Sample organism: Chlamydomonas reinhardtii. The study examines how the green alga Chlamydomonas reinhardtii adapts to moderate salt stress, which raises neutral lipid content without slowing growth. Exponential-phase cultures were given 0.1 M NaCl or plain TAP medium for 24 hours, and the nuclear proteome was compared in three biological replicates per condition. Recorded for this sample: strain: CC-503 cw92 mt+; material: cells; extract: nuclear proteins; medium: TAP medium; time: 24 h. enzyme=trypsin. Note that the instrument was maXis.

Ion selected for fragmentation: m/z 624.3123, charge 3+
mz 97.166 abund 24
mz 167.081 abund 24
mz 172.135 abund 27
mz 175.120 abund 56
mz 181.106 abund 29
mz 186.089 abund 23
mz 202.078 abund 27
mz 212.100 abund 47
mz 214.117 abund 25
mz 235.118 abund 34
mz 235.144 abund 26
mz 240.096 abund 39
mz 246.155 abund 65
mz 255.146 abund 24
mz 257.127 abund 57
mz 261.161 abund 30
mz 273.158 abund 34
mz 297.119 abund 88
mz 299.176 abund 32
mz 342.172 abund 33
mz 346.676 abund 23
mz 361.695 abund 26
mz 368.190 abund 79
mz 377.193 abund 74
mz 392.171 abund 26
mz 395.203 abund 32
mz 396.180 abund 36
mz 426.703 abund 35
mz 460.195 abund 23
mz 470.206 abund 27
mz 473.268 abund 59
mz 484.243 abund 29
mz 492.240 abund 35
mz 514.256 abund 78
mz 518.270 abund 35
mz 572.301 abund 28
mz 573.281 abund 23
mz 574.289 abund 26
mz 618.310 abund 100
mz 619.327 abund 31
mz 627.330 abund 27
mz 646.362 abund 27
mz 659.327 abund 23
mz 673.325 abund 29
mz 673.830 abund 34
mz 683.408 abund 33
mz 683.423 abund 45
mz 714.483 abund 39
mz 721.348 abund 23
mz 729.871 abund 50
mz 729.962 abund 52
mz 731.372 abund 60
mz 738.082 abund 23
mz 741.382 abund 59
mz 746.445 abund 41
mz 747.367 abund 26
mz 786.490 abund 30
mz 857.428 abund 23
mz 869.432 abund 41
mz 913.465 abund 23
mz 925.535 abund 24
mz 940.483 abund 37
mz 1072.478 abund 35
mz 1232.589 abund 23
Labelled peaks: {"y1": 175.120, "b2-NH3": 240.096, "y2": 246.155, "b2": 257.127, "b3-NH3": 297.119, "y3": 377.193, "b4-H2O": 395.203, "b4-NH3": 396.180, "y7-NH3 2+": 426.703, "y4": 514.256, "p-H2O 3+": 618.310, "y5": 627.330, "y12 2+": 673.325, "y12 2+ isotope": 673.830, "y13-NH3 2+": 721.348, "y13 2+": 729.871, "y6": 741.382, "y7": 869.432, "b9-H2O": 913.465, "y8": 940.483}
Matches:
* QQGVINSGFAQNLHMAR (prob. 0.99)
Modified residues: none
Precursor error: -6.3 ppm
Intensity explained: 41%
Backbone bonds with an ion: 11 of 16
Source protein: C1q domain-containing protein (CHLRE_02g118750v5, A0A2K3E3H6)
Organism: Chlamydomonas reinhardtii
Measured neutral mass: 1869.915 Da
Order taken from the database: G3-V4, N6-F9